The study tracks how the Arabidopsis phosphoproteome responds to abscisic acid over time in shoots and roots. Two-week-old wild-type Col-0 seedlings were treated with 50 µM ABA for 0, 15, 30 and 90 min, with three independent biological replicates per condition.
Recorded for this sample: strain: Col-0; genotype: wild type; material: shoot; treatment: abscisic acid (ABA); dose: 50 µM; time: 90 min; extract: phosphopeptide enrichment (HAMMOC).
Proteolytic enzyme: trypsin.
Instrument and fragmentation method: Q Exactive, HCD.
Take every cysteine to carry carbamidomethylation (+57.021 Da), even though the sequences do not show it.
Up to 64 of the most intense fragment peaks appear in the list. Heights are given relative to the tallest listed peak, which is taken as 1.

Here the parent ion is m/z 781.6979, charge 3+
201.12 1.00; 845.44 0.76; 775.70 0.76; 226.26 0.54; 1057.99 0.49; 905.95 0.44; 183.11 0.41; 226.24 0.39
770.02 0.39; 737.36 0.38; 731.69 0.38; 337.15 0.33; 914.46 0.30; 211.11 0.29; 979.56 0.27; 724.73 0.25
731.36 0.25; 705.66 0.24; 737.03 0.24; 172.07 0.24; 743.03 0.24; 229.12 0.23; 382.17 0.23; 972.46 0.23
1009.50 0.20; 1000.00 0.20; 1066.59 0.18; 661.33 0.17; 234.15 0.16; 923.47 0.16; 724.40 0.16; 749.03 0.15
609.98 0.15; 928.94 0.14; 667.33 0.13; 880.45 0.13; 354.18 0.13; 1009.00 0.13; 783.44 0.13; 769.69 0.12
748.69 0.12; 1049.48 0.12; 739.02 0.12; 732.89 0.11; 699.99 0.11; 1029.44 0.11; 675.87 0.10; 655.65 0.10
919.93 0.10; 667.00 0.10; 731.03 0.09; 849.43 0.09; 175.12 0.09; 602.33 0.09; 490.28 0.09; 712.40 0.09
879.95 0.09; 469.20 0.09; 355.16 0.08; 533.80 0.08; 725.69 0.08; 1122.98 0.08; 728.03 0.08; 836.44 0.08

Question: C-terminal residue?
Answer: Lysine, i.e. K.

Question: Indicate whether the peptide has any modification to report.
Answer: Yes. What should be reported: phosphorylation on S6.

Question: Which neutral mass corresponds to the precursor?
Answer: 2342.072 Da, i.e. (m/z − 1.00728) × 3.

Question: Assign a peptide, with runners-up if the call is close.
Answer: EVGNSS(+79.97)PQNFHSPVAHDLISK
Conf.: very high, 99%
Alternative assignments: none

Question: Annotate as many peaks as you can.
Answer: int GN = 172.07, a2 = 201.12, b2-H2O = 211.11, b2 = 229.12, y2 = 234.15, b4-H2O = 382.17, b5-H2O = 469.20, y9++ = 490.28, y10++ = 533.80, y11++ = 602.33, y12++ = 675.87, y19+++ = 705.66, y6 = 712.40, y13++ = 732.89, precursor-H3PO4+++ = 749.03, precursor-H2O+++ = 775.70, y7 = 783.44, y15-H2O++ = 836.44, y15++ = 845.44, y16-H3PO4++ = 879.95, y16-H3PO4++ isotope = 880.45, y16-H2O++ = 919.93, y17-H3PO4++ = 923.47, y16++ = 928.94, y17++ = 972.46, y9 = 979.56, y19-H3PO4++ = 1009.00, y19-H3PO4++ isotope = 1009.50, y19-NH3++ = 1049.48, y19++ = 1057.99, y10 = 1066.59